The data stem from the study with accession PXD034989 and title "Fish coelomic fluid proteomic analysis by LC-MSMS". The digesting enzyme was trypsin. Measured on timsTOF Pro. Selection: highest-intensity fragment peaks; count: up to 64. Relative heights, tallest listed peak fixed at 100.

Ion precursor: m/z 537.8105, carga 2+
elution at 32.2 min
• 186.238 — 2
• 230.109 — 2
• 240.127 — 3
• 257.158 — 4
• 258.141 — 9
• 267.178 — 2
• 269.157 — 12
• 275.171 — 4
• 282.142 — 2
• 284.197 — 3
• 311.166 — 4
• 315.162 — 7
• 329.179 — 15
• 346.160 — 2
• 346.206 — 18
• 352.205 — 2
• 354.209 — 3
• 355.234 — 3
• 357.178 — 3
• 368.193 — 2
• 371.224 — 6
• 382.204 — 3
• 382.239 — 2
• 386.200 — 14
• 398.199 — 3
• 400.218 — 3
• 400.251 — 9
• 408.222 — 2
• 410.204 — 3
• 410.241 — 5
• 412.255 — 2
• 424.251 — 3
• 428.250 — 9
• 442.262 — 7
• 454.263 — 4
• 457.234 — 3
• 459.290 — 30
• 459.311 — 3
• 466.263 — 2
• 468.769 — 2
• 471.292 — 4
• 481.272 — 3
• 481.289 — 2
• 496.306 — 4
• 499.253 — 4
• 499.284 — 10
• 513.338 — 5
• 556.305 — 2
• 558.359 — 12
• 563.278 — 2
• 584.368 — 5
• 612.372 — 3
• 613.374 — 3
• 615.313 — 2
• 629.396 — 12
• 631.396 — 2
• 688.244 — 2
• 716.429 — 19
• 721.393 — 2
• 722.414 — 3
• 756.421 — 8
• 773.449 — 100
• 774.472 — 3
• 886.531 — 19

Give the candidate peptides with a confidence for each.
TSIGSAVLAQK
Match confidence: very high
Other possibilities: none

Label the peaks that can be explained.
257.16 -> y2-H2O, 258.14 -> y2-NH3, 275.17 -> y2, 284.20 -> int. AVL, 329.18 -> y3-NH3, 346.21 -> y3, 355.23 -> int. AVLA, 412.26 -> int. VLAQ, 442.26 -> y4-NH3, 459.29 -> y4, 499.25 -> b6-H2O, 558.36 -> y5, 612.37 -> y6-NH3, 629.40 -> y6, 716.43 -> y7, 756.42 -> y8-NH3, 773.45 -> y8, 886.53 -> y9